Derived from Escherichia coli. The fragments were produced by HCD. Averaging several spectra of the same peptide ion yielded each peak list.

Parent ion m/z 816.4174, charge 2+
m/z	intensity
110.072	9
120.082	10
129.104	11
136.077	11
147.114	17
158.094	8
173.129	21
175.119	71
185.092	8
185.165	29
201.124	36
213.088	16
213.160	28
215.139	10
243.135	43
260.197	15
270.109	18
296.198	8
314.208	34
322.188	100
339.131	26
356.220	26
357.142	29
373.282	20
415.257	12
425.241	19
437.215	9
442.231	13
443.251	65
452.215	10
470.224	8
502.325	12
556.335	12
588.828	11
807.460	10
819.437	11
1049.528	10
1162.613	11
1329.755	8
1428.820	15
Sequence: PDGSIIETPITAN[+0.9840]FR
Match probability: 99%
Mods: deamidation on N13; Theoretical neutral mass: 1630.8203 Da; Share of listed intensity explained: 72%; Bonds covered: 9 of 14; Protein: DNA-directed RNA polymerase subunit beta' (rpoC, P0A8T7); Position in protein: 750-764; Taxon: Escherichia coli; Order taken from the database: P1-D2, E7-T8, P9-A12
Annotated peaks: 120.082 imm. F, 158.094 y1-NH3, 173.129 SI-CO internal, 175.119 y1, 185.092 a2, 201.124 SI internal, 213.088 b2, 215.139 IT internal, 243.135 IE internal, 270.109 b3, 296.198 SII-H2O internal, 314.208 SII internal, 322.188 y2, 339.131 b4-H2O, 356.220 IIE internal, 357.142 b4, 437.215 y3, 442.231 a5, 443.251 SIIE internal, 452.215 b5-H2O, 470.224 b5, 819.437 y7, 1049.528 y9, 1162.613 y10